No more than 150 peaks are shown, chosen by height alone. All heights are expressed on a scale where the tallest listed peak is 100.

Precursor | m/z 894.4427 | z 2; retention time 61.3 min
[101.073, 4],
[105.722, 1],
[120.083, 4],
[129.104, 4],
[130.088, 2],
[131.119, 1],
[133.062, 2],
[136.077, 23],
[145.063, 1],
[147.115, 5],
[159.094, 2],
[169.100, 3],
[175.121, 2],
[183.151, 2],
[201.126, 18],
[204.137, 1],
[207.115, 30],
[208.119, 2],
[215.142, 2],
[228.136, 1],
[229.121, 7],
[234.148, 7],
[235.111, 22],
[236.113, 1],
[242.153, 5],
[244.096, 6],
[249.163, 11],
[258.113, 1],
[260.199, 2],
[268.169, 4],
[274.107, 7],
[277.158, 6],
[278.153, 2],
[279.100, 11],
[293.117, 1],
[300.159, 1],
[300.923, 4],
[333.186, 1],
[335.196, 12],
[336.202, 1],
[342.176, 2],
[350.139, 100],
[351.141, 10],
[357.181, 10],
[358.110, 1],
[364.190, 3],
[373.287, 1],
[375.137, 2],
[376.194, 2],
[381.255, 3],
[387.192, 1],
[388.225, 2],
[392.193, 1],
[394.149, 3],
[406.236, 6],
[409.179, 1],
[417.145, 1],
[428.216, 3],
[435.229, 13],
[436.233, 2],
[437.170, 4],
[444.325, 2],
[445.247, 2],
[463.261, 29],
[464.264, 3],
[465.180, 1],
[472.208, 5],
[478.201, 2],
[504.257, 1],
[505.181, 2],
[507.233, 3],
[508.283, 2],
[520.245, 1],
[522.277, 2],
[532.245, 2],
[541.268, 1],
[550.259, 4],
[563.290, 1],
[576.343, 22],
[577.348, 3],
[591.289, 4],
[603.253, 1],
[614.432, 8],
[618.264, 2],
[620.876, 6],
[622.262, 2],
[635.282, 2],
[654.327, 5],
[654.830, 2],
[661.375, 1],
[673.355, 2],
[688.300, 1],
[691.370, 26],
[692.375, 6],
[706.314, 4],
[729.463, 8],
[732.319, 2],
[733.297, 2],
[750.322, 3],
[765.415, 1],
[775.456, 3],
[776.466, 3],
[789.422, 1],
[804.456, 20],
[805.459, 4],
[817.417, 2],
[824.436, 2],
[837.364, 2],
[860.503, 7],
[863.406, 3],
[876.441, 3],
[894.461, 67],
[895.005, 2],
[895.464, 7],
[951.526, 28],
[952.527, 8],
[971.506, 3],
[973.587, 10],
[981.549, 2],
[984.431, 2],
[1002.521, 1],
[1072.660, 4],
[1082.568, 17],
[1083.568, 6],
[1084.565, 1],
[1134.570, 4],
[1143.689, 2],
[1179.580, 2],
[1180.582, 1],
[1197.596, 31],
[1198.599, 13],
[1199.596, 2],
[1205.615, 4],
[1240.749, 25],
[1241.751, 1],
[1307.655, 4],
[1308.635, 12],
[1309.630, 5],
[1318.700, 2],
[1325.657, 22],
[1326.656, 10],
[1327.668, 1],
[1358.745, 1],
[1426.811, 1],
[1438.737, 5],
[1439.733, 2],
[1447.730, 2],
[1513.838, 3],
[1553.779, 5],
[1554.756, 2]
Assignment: AYDIQDMFIDIGATSK
Posterior probability: 99%
Mods: none
Calculated monoisotopic mass: 1786.8448 Da
Matched intensity: 66%
Bonds covered: 14 of 15
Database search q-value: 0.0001
Protein: M42 family metallopeptidase (RAK27_07355, A0AAW9JV50)
Residues: 131-146
Taxon: Carnobacterium maltaromaticum
Precursor neutral mass: 1786.871 Da
Residues the ladder does not order: A1-Y2
What each peak is:
  101.073 imm(Q)
  120.083 imm(F)
  129.104 y1-H2O
  130.088 y1-NH3
  136.077 imm(Y)
  147.115 y1
  201.126 internal-DI-CO
  207.115 a2
  208.119 a2 M+1
  229.121 internal-DI
  234.148 y2
  235.111 b2
  236.113 b2 M+1
  242.153 internal-IQ
  244.096 internal-QD
  279.100 internal-YD
  335.196 y3
  336.202 y3 M+1
  350.139 b3
  351.141 b3 M+1
  357.181 internal-DIQ
  375.137 internal-QDM
  376.194 internal-FID
  388.225 y4-H2O
  394.149 internal-DMF
  406.236 y4
  445.247 y5-H2O
  463.261 y5
  464.264 y5 M+1
  472.208 internal-DIQD
  507.233 internal-DMFI
  520.245 internal-YDIQ
  563.290 a5
  576.343 y6
  577.348 y6 M+1
  591.289 b5
  654.327 y12-H2O^2
  654.830 y12-H2O^2 M+1
  673.355 y7-H2O
  688.300 b6-H2O
  691.370 y7
  692.375 y7 M+1
  706.314 b6
  804.456 y8
  805.459 y8 M+1
  951.526 y9
  952.527 y9 M+1
  984.431 b8
  1082.568 y10
  1083.568 y10 M+1
  1084.565 y10 M+2
  1179.580 y11-H2O
  1180.582 y11-H2O M+1
  1197.596 y11
  1198.599 y11 M+1
  1199.596 y11 M+2
  1307.655 y12-H2O
  1308.635 y12-NH3
  1309.630 y12-NH3 M+1
  1325.657 y12
  1326.656 y12 M+1
  1327.668 y12 M+2
  1438.737 y13
  1439.733 y13 M+1
  1553.779 y14

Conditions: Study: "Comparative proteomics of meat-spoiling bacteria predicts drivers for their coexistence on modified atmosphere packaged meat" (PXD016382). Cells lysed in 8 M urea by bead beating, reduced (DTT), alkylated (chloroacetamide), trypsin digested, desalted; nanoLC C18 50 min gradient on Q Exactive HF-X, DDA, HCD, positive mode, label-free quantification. Sample details: material: bacterial cells; medium: meat simulation medium; time: exponential growth phase. Digestion protease: trypsin. Spectra from Q Exactive HF-X, fragmentation method HCD.